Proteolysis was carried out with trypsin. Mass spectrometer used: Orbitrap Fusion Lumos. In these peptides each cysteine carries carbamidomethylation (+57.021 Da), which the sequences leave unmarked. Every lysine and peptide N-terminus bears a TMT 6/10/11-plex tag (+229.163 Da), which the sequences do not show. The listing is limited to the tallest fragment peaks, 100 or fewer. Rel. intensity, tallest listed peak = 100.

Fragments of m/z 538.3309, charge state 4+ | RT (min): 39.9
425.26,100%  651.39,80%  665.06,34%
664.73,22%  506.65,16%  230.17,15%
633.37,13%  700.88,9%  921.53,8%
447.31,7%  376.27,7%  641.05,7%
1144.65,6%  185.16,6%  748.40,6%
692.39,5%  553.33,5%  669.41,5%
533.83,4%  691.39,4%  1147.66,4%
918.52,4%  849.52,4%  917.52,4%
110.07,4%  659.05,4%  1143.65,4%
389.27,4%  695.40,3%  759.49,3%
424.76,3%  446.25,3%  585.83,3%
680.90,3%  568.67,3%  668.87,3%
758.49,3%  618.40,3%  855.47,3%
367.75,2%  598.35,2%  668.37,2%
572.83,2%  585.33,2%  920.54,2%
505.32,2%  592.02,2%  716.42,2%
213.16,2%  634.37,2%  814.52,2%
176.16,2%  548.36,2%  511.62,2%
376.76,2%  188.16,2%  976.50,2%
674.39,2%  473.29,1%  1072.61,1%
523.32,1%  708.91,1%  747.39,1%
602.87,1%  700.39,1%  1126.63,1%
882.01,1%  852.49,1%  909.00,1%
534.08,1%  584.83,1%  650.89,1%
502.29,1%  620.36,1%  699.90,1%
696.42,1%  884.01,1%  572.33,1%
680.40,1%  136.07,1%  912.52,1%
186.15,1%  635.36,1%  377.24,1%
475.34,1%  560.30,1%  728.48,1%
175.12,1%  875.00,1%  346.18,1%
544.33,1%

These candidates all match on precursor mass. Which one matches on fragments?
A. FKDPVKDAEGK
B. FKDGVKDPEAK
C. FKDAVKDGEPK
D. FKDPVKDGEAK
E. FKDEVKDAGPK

D, that is, FKDPVKDGEAK. The b and y ion matches total 14 for A, 11 for B, 8 for C, 16 for D and 9 for E.

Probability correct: 99%
Marked peaks: 230.17 = tag ion, 367.75 = b2^2, 376.27 = y1, 377.24 = b1, 425.26 = b3^2, 447.31 = y2, 473.29 = int(KD), 506.65 = b7^3, 523.32 = b5^2, 533.83 = p-18^4, 534.08 = p-17^4, 544.33 = y6-18^2, 553.33 = y6^2, 568.67 = b9^3, 592.02 = y10^3, 602.87 = y7^2, 633.37 = y4, 651.39 = y8^2, 669.41 = int(KDPV), 699.90 = y9-18^2, 700.39 = y9-17^2, 708.91 = y9^2, 748.40 = y5, 849.52 = b3, 855.47 = int(PVKDGE)